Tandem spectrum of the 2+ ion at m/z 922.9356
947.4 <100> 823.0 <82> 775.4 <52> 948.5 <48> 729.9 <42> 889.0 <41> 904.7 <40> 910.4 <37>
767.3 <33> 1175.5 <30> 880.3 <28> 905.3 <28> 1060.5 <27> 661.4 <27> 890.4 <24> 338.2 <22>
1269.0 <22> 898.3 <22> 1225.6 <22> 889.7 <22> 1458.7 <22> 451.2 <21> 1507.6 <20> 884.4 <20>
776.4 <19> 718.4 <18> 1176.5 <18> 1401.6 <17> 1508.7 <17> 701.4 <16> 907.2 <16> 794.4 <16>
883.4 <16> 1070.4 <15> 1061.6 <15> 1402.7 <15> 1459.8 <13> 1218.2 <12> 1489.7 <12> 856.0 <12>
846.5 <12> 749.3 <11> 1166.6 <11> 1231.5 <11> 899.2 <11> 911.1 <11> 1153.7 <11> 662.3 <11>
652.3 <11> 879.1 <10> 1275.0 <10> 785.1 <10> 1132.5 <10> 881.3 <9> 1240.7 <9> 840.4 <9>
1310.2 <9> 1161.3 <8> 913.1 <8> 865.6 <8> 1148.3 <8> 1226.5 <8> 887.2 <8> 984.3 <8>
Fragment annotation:
338.2  y2
451.2  y3
661.4  y5
718.4  y6
775.4  y7
890.4  y8
947.4  y9
1060.5  y10
1175.5  y11
1401.6  y13
1458.7  y14
729.9  y14++
794.4  y15++
823.0  y16++
898.3  b9
1070.4  b11
1507.6  b16
767.3  b8-H2O
880.3  b9-H2O
1489.7  b16-H2O
701.4  y13++ or y6-NH3
662.3  y5 iso1
776.4  y7 iso1
881.3  b9-H2O iso1
899.2  b9 iso1
948.5  y9 iso1
1061.6  y10 iso1
1176.5  y11 iso1
1402.7  y13 iso1
1459.8  y14 iso1
1508.7  b16 iso1
ID: EAGEGPEDLGDGGPLLYR
Confidence: very high
Modified residues: none
Formula: C79H121N21O30
Calculated mass: 1843.8588 Da
Error: -1.2 ppm
Bonds covered: 13 of 17
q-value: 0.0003
Source protein: Zinc finger protein Eos (Ikzf4, Q8C208)
Protein positions: 421-438
Order taken from the database: E1-A2, P6-E7, P14-L15, Y17-R18

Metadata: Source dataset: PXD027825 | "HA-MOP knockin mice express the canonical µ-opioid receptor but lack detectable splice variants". The sample is from Mus musculus. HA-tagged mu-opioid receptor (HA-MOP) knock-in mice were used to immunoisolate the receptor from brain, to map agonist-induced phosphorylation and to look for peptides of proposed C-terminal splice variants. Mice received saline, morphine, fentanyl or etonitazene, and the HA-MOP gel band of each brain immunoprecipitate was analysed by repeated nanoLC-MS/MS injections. Sample conditions: material: brain HA immunoprecipitate, HA-MOP gel band; genotype: HA-MOP knock-in (HA-tagged Oprm1); treatment: etonitazene; dose: 30 µg/kg i.p; time: 30 min; extract: anti-HA immunoprecipitation, in-gel tryptic digest. The peptides come from proteins digested with trypsin. The peptide ions were fragmented by CID; the mass spectrometer was LTQ Orbitrap Velos. Fragment masses are of low resolution, good to about 0.5 m/z.